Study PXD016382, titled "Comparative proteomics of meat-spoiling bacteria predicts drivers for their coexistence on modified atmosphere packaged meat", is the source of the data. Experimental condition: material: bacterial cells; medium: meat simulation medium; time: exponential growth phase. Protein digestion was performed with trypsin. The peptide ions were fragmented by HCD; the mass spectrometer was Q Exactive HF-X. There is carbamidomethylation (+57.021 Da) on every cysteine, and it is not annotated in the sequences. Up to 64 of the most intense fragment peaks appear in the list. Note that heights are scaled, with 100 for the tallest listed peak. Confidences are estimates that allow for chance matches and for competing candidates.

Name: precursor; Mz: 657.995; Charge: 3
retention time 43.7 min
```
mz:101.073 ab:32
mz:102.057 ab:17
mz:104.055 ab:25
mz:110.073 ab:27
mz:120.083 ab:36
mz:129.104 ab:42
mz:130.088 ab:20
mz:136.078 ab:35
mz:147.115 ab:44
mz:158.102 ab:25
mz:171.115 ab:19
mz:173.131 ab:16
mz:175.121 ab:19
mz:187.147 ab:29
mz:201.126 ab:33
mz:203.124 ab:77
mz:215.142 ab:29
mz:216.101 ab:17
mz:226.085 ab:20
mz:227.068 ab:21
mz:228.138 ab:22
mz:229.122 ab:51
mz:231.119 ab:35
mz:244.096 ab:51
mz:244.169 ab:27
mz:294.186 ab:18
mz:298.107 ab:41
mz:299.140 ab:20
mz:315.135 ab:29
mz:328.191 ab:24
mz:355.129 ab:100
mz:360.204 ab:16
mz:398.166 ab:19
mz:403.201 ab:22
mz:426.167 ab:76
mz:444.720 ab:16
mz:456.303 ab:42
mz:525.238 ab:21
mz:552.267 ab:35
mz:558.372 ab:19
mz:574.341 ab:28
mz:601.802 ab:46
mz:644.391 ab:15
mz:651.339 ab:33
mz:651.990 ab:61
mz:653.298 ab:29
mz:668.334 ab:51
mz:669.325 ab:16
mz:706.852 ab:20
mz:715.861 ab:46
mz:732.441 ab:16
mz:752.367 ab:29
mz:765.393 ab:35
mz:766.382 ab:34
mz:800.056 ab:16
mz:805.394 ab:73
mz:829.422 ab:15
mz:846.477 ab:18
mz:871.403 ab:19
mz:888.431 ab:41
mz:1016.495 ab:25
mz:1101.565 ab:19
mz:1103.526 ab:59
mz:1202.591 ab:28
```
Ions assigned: 101.073 [a1], 102.057 [imm E], 110.073 [imm H], 120.083 [imm F], 129.104 [y1-H2O], 130.088 [y1-NH3], 147.115 [y1], 171.115 [internal-AV], 201.126 [internal-VE-CO], 216.101 [a2], 226.085 [b2-H2O], 227.068 [b2-NH3], 228.138 [internal-GAV], 229.122 [internal-VE], 244.096 [b2], 294.186 [y2], 298.107 [b3-NH3], 299.140 [internal-SGAT(-h2o)], 315.135 [b3], 328.191 [internal-VEV], 355.129 [b4-NH3], 403.201 [y7²⁺], 426.167 [b5-NH3], 444.720 [y8²⁺], 525.238 [b6-NH3], 552.267 [y11²⁺], 601.802 [y12²⁺], 651.339 [y13²⁺], 651.990 [parent-H2O³⁺], 653.298 [b7-H2O], 668.334 [y6], 706.852 [y14-H2O²⁺], 715.861 [y14²⁺], 752.367 [b8-H2O], 765.393 [y15²⁺], 805.394 [y7], 829.422 [y17²⁺], 871.403 [y8-NH3], 888.431 [y8], 1016.495 [y10], 1103.526 [y11], 1202.591 [y12]
Leading candidate: QDAGAVEVVSGAT(-h2o)HSSEAFK (0.90)
Calculated monoisotopic mass: 1970.9334 Da | Bond coverage: 13 of 19 | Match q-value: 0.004 | Precursor neutral mass: 1970.963 Da